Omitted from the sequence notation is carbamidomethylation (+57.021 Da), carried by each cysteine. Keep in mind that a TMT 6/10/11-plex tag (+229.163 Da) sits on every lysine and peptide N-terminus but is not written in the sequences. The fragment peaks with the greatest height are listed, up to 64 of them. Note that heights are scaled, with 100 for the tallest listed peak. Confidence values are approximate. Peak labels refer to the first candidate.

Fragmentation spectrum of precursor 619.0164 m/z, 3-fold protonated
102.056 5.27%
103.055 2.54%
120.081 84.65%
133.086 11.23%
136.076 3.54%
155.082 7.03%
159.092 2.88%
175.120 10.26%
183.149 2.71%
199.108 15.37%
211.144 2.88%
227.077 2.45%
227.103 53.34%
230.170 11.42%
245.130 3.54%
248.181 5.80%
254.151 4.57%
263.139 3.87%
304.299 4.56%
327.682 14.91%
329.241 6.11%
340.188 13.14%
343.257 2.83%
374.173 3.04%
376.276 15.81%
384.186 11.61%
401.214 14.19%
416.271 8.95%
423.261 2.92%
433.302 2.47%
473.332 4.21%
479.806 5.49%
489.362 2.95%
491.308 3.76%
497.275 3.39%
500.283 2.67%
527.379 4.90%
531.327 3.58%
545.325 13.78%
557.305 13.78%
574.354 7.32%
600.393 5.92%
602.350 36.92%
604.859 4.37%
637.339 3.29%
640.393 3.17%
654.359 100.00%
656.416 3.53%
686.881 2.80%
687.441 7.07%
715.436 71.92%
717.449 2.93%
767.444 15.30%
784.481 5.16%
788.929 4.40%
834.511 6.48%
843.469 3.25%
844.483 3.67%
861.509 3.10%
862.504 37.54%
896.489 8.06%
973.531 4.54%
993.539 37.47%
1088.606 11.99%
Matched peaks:
immonium E 102.06
immonium F 120.08
internal PG 155.08
immonium W 159.09
y1 175.12
internal LP-CO 183.15
internal PE-CO 199.11
internal LP 211.14
internal PE 227.10
cleaved tag 230.17
internal FP 245.13
internal PGV 254.15
y6++ 327.68
b1 329.24
internal PEL 340.19
internal FPE 374.17
y3-NH3 384.19
y3 401.21
b2 416.27
y9++ 497.28
y4 500.28
y5 557.31
a3 574.35
b3 602.35
y6-NH3 637.34
y6 654.36
a4 687.44
b4 715.44
y7 767.44
a5 834.51
b5 862.50
y8 896.49
y9 993.54
b7 1088.61
Candidate sequences:
1. VSWLFPELPGVPER | 99%
Mods: only the fixed ones
Calculated mass: 1854.0243 Da
Precursor mass error: +1.7 ppm
Cleavages seen: 12 of 13
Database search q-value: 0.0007
Protein match: Putative hydroxypyruvate isomerase (Hyi, F1LZJ4)
Taxon: Rattus norvegicus
Order taken from the database: P12-E13

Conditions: Sample source (organism): Rattus norvegicus. Conditions of this sample: material: adenohypophysis; multiplexed conditions: negative control and GnRH (gonadorelin) treated. Proteolysis: trypsin. Setup: Q Exactive HF, HCD.